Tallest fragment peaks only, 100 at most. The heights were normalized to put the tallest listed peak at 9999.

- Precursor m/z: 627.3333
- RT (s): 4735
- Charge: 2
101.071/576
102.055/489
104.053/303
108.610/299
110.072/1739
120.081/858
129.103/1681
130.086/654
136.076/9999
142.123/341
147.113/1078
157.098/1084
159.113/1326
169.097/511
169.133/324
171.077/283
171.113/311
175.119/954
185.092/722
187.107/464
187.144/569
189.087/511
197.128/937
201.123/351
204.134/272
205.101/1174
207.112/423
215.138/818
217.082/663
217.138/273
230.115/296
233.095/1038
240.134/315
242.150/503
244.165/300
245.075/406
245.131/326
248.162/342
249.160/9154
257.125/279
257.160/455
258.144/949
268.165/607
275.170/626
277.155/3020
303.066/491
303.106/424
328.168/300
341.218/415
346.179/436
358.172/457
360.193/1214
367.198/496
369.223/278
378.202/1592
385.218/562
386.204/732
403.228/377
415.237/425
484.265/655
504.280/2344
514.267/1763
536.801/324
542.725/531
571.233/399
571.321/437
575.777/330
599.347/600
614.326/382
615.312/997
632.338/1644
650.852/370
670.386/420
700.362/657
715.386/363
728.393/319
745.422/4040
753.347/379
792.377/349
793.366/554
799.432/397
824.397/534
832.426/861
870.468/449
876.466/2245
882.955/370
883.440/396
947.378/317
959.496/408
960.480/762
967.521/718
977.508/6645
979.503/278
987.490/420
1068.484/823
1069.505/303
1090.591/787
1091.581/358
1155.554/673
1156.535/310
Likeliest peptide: YLTMLQTQQK
Match confidence: high
Molecular formula: C55H92N14O17S
Theoretical neutral mass: 1252.6486 Da
Error: +2.8 ppm
Intensity explained: 66%
Bond coverage: 9 of 9
Species: Homo sapiens
Precursor neutral mass: 1252.652 Da
Ions assigned: {"101.071": "Q immonium", "104.053": "M immonium", "129.103": "y1-H2O+", "130.086": "y1-NH3+", "136.076": "Y immonium", "147.113": "y1+", "187.144": "int LT-CO", "197.128": "int LT-H2O", "205.101": "int TM-CO", "215.138": "int LT", "217.138": "int ML-CO", "230.115": "int QT", "233.095": "int TM", "242.150": "int LQ", "245.131": "int ML", "249.160": "a2+", "257.125": "int QQ", "257.160": "y2-H2O+", "258.144": "y2-NH3+", "275.170": "y2+", "277.155": "b2+", "328.168": "int LTM-H2O", "346.179": "int LTM", "358.172": "int QTQ", "360.193": "b3-H2O+", "378.202": "b3+", "385.218": "y3-H2O+", "386.204": "y3-NH3+", "403.228": "y3+", "504.280": "y4+", "536.801": "y9-H2O++", "614.326": "y5-H2O+", "615.312": "y5-NH3+", "632.338": "y5+", "728.393": "y6-NH3+", "745.422": "y6+", "876.466": "y7+", "959.496": "y8-H2O+", "960.480": "y8-NH3+", "977.508": "y8+", "979.503": "b8+", "1090.591": "y9+"}

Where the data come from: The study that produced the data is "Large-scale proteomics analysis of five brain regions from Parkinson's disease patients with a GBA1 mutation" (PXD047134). The material is from Homo sapiens. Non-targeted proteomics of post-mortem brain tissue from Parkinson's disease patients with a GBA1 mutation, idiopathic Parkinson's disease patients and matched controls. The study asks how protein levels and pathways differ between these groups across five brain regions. Digestion of the proteins employed trypsin. The instrument in this experiment was Q Exactive HF; ions were fragmented by HCD.